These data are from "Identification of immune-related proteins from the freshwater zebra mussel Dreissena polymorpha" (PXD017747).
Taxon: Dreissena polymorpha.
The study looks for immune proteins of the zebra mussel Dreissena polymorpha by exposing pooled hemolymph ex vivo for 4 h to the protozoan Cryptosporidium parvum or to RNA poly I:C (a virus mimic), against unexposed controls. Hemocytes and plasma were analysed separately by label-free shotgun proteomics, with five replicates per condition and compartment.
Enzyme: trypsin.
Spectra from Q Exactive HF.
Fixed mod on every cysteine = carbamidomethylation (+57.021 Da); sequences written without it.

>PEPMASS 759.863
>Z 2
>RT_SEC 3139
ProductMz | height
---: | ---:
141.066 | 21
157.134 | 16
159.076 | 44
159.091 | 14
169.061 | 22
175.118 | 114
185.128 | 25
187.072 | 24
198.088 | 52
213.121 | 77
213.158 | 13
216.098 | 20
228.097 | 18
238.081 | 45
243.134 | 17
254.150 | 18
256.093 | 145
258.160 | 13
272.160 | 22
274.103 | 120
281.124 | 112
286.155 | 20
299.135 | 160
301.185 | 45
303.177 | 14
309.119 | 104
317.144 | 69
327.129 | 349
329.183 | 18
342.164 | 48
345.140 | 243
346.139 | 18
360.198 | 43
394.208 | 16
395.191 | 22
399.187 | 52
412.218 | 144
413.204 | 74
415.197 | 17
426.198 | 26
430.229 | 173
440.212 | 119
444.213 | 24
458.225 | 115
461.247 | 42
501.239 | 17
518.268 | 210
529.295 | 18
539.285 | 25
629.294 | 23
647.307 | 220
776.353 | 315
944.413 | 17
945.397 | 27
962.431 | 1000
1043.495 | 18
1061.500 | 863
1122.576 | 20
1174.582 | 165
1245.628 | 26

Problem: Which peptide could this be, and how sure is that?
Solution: EGSAIVWEEGTGQR (secure, 99%)

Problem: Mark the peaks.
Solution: 962.431 (y8+) | 1061.500 (y9+) | 327.129 (b4-H2O+) | 776.353 (y7+) | 345.140 (b4+) | 647.307 (y6+) | 518.268 (y5+) | 430.229 (a5+) | 1174.582 (y10+) | 256.093 (b3-H2O+) | 274.103 (b3+) | 440.212 (b5-H2O+) | 458.225 (b5+) | 175.118 (y1+) | 317.144 (a4+) | 198.088 (GSA-H2O internal) | 159.076 (a2+) | 360.198 (y3+) | 461.247 (y4+) | 945.397 (y8-NH3+) | 1245.628 (y11+) | 539.285 (b6-H2O+) | 185.128 (AI internal) | 187.072 (b2+) | 629.294 (y6-H2O+) | 169.061 (b2-H2O+) | 272.160 (SAI internal) | 216.098 (GSA internal) | 286.155 (VW internal) | 254.150 (SAI-H2O internal) | 1043.495 (y9-H2O+) | 329.183 (GSAI internal) | 501.239 (y5-NH3+) | 944.413 (y8-H2O+) | 415.197 (VWE internal) | 157.134 (AI-CO internal) | 159.091 (immonium W) | 303.177 (y2+) | 213.158 (IV internal) | 258.160 (VW-CO internal)

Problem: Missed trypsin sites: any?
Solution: No site was missed.

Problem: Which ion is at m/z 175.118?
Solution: The signal at m/z 175.118 corresponds to y1+, namely the last residue (R), charge 1+.